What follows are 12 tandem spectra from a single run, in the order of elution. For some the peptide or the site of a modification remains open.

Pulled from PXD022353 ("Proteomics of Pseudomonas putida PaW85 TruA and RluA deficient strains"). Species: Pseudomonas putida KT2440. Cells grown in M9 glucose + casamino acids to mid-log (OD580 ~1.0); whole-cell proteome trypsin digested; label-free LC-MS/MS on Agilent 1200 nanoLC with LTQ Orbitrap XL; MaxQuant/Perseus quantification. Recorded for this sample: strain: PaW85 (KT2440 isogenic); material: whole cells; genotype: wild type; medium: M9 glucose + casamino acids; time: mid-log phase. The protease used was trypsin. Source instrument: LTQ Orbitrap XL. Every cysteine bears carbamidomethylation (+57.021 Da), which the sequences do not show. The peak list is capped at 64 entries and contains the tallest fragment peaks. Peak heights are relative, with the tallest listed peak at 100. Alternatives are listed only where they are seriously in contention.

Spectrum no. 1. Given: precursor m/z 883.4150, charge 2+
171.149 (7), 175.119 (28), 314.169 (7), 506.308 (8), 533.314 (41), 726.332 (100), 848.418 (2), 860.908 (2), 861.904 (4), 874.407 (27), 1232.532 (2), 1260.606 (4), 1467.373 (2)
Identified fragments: [(171.149, "a2+"), (175.119, "y1+"), (314.169, "b3+"), (533.314, "y4+"), (726.332, "y12++"), (848.418, "y7+"), (874.407, "p-NH3++")]
Proposed peptide: VVDMSQQEAEDTTRR selected as M+1
Probability: 85%
Close rivals: none of these (prob. 15%)
Bonds covered: 4 of 14

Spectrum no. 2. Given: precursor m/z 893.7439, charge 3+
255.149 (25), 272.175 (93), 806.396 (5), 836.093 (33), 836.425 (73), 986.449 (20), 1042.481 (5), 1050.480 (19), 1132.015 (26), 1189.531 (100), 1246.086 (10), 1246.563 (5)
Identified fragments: [(272.175, "a2+"), (806.396, "y13++"), (986.449, "y16++"), (1050.480, "y17++"), (1132.015, "y18++"), (1189.531, "y19++"), (1246.086, "y20++")]
Proposed peptide: WIDYQNMDEAQEREHMLEAIR selected as M+2
Probability: 90%
Bonds covered: 6 of 20

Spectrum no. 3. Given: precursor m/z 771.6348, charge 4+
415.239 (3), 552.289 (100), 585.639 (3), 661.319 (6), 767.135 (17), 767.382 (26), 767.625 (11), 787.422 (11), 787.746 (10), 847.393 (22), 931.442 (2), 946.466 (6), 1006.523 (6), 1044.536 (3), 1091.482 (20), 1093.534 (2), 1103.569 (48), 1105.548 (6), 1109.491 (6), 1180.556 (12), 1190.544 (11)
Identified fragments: [(661.319, "y6+"), (767.135, "p-NH3++++"), (767.382, "p-NH3++++ isotope"), (847.393, "y7+"), (931.442, "y16++"), (946.466, "y8+"), (1093.534, "y9+"), (1180.556, "y10+")]
Proposed peptide: QGVLKNPHSFINTTPHMSFVWGDDNIK selected as M+1
Probability: 55%
Close rivals: none of these (prob. 45%)

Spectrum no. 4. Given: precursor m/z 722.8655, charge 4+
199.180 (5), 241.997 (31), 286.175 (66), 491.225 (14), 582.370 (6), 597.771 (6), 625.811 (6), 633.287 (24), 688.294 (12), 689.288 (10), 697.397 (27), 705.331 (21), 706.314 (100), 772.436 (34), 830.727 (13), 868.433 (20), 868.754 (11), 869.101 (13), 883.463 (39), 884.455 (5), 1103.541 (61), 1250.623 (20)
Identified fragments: [(286.175, "b3+"), (582.370, "y5+"), (625.811, "y11++"), (697.397, "y6+"), (830.727, "y23+++"), (868.433, "y24+++"), (869.101, "b25+++"), (883.463, "y8+"), (884.455, "b17-H2O++"), (1103.541, "y10+"), (1250.623, "y11+")]
Proposed peptide: TAILGIDGKGEYATTFFGYGEN(deam)GKIHK
Probability: 90%
Bonds covered: 8 of 26

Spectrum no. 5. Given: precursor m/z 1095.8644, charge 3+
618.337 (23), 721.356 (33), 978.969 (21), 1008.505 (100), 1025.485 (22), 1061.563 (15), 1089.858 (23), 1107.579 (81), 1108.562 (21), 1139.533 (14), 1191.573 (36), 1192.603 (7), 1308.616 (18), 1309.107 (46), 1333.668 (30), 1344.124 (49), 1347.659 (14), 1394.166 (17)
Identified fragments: [(618.337, "y11++"), (721.356, "y6+"), (1008.505, "y9+"), (1025.485, "y19++"), (1089.858, "p-H2O+++"), (1107.579, "y10+"), (1139.533, "b22++"), (1308.616, "y24++"), (1309.107, "y24++ isotope"), (1344.124, "y25++"), (1347.659, "b26-H2O++")]
Proposed peptide: VLESAVANAEHN(deam)EGADVDDLKVSTVFVNEGR
Probability: 30%
Close rivals: VLESAVAN(deam)AEHNEGADVDDLKVSTVFVNEGR (prob. 20%); none of these (prob. 50%)

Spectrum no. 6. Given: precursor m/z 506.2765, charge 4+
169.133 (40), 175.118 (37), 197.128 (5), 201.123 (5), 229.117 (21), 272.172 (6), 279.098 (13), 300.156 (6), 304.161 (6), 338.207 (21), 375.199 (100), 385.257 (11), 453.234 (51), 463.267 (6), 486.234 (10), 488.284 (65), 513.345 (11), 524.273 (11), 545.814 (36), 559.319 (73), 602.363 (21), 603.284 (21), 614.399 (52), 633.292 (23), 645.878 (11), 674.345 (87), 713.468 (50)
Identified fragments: [(175.118, "y1+"), (272.172, "y2+"), (385.257, "y3+"), (463.267, "y12+++"), (486.234, "b5-H2O+"), (513.345, "y4+"), (545.814, "y9++"), (602.363, "y10++"), (614.399, "y5+"), (633.292, "b6+"), (645.878, "y11++"), (713.468, "y6+")]
Proposed peptide: TPASFEPSIDYVVTKLPR selected as M+2
Probability: 99%
Bonds covered: 10 of 17

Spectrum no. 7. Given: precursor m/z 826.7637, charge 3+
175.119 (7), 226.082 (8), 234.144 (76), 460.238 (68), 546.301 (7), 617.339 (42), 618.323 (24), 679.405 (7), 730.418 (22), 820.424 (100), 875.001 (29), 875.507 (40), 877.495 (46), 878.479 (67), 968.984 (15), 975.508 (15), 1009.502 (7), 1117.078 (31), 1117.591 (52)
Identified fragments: [(226.082, "b2-H2O+"), (234.144, "y2+"), (460.238, "y4+"), (679.405, "y12++"), (820.424, "p-H2O+++"), (975.508, "y9+"), (1009.502, "b18++"), (1117.591, "y20++")]
Proposed peptide: ENGDSFNIKDLLRPATFVPESK selected as M+1
Probability: 85%
Close rivals: none of these (prob. 15%)
Bonds covered: 5 of 21

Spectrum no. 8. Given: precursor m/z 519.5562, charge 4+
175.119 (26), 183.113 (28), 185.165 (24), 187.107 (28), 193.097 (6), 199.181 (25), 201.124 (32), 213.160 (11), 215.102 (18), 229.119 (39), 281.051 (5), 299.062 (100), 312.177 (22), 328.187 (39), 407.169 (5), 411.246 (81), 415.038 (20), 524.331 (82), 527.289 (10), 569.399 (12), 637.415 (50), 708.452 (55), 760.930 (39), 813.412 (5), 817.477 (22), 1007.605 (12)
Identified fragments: [(175.119, "y1+"), (185.165, "int. VL-CO"), (187.107, "int. DV-CO"), (201.124, "a2+"), (213.160, "int. VL"), (215.102, "int. DV"), (229.119, "b2+"), (312.177, "y2+"), (328.187, "b3+"), (411.246, "y3+"), (524.331, "y4+"), (637.415, "y5+"), (708.452, "y6+"), (760.930, "y14++"), (817.477, "y15++"), (1007.605, "y9+")]
Proposed peptide: LDVLINGDKVDALALIVHR selected as M+1
Probability: 99%
Bonds covered: 11 of 18

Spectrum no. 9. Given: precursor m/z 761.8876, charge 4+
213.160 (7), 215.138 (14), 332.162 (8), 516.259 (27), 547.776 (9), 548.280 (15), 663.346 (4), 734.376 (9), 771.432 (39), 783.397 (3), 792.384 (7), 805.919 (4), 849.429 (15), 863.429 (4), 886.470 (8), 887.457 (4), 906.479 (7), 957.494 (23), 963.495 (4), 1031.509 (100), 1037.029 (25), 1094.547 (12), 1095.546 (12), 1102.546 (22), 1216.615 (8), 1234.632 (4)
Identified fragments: [(213.160, "int. VI"), (215.138, "a2+"), (332.162, "int. PAY"), (516.259, "y10++"), (663.346, "y6+"), (734.376, "y7+"), (783.397, "b14++"), (863.429, "y8+"), (1031.509, "y10+"), (1102.546, "y11+"), (1216.615, "b11-H2O+"), (1234.632, "b11+")]
Proposed peptide: EISLPNMQHAIPAYYVIAPAEASSNLSR selected as M+2
Probability: 90%
Bonds covered: 7 of 27

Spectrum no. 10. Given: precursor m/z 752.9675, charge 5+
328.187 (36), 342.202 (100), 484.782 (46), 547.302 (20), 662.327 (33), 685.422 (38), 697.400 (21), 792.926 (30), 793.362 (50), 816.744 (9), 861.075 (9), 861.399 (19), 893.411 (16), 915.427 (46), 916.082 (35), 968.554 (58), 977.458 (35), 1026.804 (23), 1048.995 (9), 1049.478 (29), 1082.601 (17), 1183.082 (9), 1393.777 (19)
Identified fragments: [(328.187, "int. EVV"), (342.202, "b3+"), (484.782, "y8++"), (685.422, "y6+"), (697.400, "y12++"), (861.075, "y21+++"), (893.411, "b21+++"), (915.427, "y22+++"), (968.554, "y8+"), (977.458, "y23+++"), (1049.478, "b25+++"), (1082.601, "y9+"), (1393.777, "y12+")]
Proposed peptide: IEVVELFWYGCPHCYHFEPTINPWAEKLPK selected as M+1
Probability: 90%
Bonds covered: 9 of 29

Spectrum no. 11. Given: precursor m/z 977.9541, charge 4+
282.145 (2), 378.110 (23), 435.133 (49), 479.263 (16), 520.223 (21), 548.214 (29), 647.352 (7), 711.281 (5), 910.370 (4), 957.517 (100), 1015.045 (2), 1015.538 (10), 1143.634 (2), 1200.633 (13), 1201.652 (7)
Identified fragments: [(479.263, "y9++"), (647.352, "y6+"), (910.370, "b8-NH3+"), (957.517, "y9+"), (1143.634, "y11+"), (1200.633, "y12+")]
Proposed peptide: CYAGIYQATIEDCKVN(deam)GAFDPTTMGSVPNVGLMAQK selected as M+1
Probability: 55%
Close rivals: none of these (prob. 45%)

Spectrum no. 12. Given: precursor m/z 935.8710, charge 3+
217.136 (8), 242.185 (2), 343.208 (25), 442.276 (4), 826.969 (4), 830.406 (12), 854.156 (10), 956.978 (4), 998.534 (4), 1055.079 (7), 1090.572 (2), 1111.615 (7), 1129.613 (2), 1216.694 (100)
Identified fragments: [(217.136, "a2+"), (242.185, "int. LK"), (826.969, "y14++"), (854.156, "y22+++"), (998.534, "y17++"), (1055.079, "y18++"), (1111.615, "y19++"), (1216.694, "y21++")]
Proposed peptide: MLKPILLVEDNPRDLELTLLALER selected as M+1
Probability: 60%
Close rivals: none of these (prob. 40%)